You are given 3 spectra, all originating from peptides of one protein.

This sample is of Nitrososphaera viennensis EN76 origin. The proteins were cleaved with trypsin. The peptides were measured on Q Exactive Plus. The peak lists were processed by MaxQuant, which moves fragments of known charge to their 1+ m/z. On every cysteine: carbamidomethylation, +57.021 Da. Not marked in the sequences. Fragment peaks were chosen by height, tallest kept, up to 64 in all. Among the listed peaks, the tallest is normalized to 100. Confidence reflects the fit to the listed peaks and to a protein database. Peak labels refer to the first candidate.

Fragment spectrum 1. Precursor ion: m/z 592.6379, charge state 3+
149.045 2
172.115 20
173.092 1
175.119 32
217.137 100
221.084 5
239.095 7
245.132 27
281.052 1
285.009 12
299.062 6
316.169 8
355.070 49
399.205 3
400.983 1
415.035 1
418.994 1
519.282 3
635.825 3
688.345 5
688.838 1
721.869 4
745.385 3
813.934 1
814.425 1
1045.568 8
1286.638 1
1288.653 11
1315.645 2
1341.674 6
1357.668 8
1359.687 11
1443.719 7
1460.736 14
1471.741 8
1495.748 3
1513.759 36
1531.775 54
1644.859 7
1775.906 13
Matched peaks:
ion	m/z
y1 +R	175.119
y4 +GMR	519.282
y8	1045.568
y11 +GAD	1288.653
y12 +A	1359.687
y13 +T	1460.736
y14 +A	1531.775
y15 +I	1644.859
b2 +MI	245.132
b3 +A	316.169
y11-H2O^2	635.825
y12-H2O	1341.674
y13-NH3	1443.719
y13-H2O^2	721.869
y14-H2O	1513.759
y15-H2O^2	813.934
y15-NH3^2	814.425
b4-H2O	399.205
a2	217.137
precursor	1775.906
internal AT	173.092
Peptide candidates:
1. MIATAGADRLQEGMRR	99%

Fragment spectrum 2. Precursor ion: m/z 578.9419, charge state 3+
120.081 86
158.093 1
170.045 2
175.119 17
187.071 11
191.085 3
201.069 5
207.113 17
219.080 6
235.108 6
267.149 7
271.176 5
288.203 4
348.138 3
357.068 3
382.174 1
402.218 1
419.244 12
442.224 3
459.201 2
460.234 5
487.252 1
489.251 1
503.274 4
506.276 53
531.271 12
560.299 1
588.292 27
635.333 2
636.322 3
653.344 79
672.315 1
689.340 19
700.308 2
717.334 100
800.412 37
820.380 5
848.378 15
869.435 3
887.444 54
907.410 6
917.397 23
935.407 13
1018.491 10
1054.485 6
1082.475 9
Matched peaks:
ion	m/z
y1 +R	175.119
y2 +L	288.203
y3 +M	419.244
y4 +S	506.276
y5 +F	653.344
y6 +F	800.412
y7 +S	887.444
y8 +M	1018.491
b4	460.234
b5 +A	531.271
b6 +G	588.292
b7 +E	717.334
b8 +M	848.378
b9 +S	935.407
b10 +F	1082.475
y1-NH3	158.093
y2-NH3	271.176
y3-NH3	402.218
y4-NH3	489.251
y5-H2O	635.333
y5-NH3	636.322
y7-H2O	869.435
b4-H2O	442.224
b7-NH3	700.308
b9-H2O	917.397
b9-H2O^2	459.201
a5	503.274
a6	560.299
a7	689.340
a8	820.380
a9	907.410
a10	1054.485
internal GE	187.071
internal MS-CO	191.085
internal MS-H2O	201.069
internal SF-CO	207.113
internal MS	219.080
internal SF	235.108
internal SFF	382.174
imm(F)	120.081
Peptide candidates:
1. RMATAGEMSFFSMLR	99%

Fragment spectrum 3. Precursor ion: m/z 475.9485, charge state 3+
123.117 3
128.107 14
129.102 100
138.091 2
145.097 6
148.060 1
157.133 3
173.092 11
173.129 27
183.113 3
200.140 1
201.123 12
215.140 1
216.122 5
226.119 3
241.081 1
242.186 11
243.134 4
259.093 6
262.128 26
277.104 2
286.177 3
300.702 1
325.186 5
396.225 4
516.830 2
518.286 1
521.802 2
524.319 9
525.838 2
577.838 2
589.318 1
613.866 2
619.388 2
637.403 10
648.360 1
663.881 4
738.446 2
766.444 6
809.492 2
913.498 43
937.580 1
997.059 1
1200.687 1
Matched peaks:
ion	m/z
y1 +E	148.060
y2 +E	277.104
y4 +KI	518.286
y5 +A	589.318
y8 +PQV	913.498
y10^2 +LK	577.838
y12^2 +TA	663.881
b2 +VT	201.123
b7	738.446
y2-H2O	259.093
b2-H2O	183.113
a2	173.129
internal TAL	286.177
internal PQV	325.186
internal PQVA	396.225
internal PQVAK	524.319
internal PQVAKI	637.403
Peptide candidates:
1. VTALKPQVAKIEE	99%

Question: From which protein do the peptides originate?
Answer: 50S ribosomal protein L10e (rpl10e, A0A060HGS7).

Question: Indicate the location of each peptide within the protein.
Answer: RMATAGEMSFFSMLR (69-83), MIATAGADRLQEGMRR (95-110), VTALKPQVAKIEE (160-172).

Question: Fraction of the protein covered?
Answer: Out of 172 residues, 44; that is 26%.